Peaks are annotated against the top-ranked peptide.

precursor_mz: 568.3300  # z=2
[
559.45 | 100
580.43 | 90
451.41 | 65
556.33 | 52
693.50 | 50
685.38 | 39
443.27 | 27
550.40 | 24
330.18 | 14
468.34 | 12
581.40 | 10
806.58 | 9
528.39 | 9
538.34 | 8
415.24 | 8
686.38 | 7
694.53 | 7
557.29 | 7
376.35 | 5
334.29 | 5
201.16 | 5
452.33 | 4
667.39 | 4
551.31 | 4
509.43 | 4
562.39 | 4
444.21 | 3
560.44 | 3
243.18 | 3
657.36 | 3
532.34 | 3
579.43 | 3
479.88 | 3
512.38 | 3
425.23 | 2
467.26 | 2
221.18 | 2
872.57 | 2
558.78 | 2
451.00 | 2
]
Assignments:
201.16,b2
330.18,b3
415.24,a4
425.23,b4-H2O
443.27,b4
444.21,b4 13C
451.41,y1
452.33,y1 13C
468.34,y5 2+
528.39,a5
538.34,b5-H2O
556.33,b5
557.29,b5 13C
559.45,precursor-H2O 2+
562.39,y2-H2O
580.43,y2
581.40,y2 13C
657.36,a6
667.39,b6-H2O
685.38,b6
686.38,b6 13C
693.50,y3
694.53,y3 13C
806.58,y4
Candidate peptides: {"AEEILEK[TMTpro]": "99%"}
Modifications: a TMTpro tag on K7; Elemental formula: C44[13C]7H87N9[15N]2O17; Precursor mass error: -0.2 ppm; Bonds covered: 5 of 6; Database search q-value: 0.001; Measured neutral mass: 1134.645 Da

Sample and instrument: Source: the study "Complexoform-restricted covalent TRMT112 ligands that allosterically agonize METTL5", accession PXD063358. Sample from Homo sapiens. Recorded for this sample: strain: Ramos; material: cells; extract: streptavidin enrichment of probe-labelled proteins (protein-directed ABPP); method: TMT multiplex, MS3, Orbitrap; multiplexed conditions: DMSO or competitors FWG-1A, FWG-1B, FWG-2A, FWG-2B (50 µM, 3 h) followed by alkyne probes FWG-3A, FWG-3B, FWG-4A, FWG-4B (10 µM, 1 h); fraction: 02. The sample was digested using trypsin. These are CID spectra. Expect fragment mass errors of up to 0.5 m/z.